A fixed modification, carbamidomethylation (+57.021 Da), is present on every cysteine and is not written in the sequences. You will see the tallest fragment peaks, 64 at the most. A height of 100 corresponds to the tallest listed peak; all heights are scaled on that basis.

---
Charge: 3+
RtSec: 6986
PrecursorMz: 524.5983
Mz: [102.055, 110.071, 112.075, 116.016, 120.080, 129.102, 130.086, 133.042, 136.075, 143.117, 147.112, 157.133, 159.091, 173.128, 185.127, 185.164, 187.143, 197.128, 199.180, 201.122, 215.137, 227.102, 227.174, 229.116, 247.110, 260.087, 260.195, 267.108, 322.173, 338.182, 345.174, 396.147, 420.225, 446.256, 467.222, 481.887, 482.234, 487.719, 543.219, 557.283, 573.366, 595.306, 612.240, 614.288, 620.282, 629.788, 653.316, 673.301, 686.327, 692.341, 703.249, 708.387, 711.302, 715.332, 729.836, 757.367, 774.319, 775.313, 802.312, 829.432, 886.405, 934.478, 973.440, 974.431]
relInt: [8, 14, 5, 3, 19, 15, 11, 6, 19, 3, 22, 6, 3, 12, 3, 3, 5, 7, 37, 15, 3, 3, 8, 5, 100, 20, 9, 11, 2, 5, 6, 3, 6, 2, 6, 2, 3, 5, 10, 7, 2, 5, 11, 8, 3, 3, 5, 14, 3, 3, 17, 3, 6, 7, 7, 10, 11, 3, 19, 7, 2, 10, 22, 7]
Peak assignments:
y1: 147.112
y2: 260.195
y3: 420.225
y4: 557.283
y5: 686.327
y6: 757.367
y7: 886.405
y8: 973.440
y11++: 629.788
y12++: 673.301
b2: 227.174
y1-H2O: 129.102
y1-NH3: 130.086
a2: 199.180
SGD internal: 260.087
E immonium: 102.055
H immonium: 110.071
C(cam) immonium: 133.042
Putative peptide: LLSGDISEAEHCLK
Estimated confidence: good, 90%
Modified residues: only the fixed ones; Mass error: +4.4 ppm; Intensity explained: 35%; Bond coverage: 10 of 13; Species: Homo sapiens; Measured neutral mass: 1570.773 Da; Residues whose order the peaks leave open: G4-I6

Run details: The biological material was derived from Homo sapiens. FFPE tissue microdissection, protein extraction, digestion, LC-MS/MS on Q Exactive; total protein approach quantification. Experimental condition: material: colorectal tissue, microdissected cells (FFPE); clinical group: normal mucosa. Acquired with HCD fragmentation.